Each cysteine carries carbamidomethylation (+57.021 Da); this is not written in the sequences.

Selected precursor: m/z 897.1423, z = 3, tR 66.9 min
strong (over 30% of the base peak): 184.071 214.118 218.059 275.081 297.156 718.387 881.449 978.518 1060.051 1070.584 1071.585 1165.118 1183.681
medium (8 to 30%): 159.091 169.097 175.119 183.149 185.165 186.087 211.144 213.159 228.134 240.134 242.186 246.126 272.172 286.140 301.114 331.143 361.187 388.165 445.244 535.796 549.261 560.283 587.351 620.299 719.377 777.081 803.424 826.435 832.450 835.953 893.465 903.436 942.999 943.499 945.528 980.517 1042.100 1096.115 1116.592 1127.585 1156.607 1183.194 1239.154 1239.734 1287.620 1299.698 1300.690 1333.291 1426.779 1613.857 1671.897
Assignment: VNFPLYAVDMLTSRHILVAGGGGSSK (very strong, 99%)
Modified residues: none
Molecular formula: C120H193N33O35S
Mass error: -0.3 ppm
Backbone bonds with an ion: 14 of 25
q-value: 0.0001
Measured neutral mass: 2688.405 Da
Order not shown by the fragments: V1-N2, M10-L11, T12-H15, L17-V18, G23-K26
Annotation: 1165.118 -> y23++; 214.118 -> b2+; 1060.051 -> y21++; 978.518 -> y20++; 893.465 -> y18++; 943.499 -> y19++ isotope; 620.299 -> y8+; 549.261 -> y7+; 1116.592 -> y22++; 942.999 -> y19++; 835.953 -> y17++; 777.081 -> y23+++; 832.450 -> y10+; 361.187 -> b3+; 445.244 -> int(PLYA); 1156.607 -> b22++; 228.134 -> int(VAG); 945.528 -> y11+; 1426.779 -> y15+; 186.087 -> int(AGG); 286.140 -> int(AVD)

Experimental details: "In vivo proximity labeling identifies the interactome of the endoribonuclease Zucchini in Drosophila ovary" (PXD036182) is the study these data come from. Sample organism: Drosophila melanogaster. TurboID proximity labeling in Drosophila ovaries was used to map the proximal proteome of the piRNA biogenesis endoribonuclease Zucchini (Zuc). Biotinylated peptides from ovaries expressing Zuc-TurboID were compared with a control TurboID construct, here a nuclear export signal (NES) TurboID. The protein sample was treated with trypsin for digestion. Data were collected with HCD fragmentation on Orbitrap Eclipse.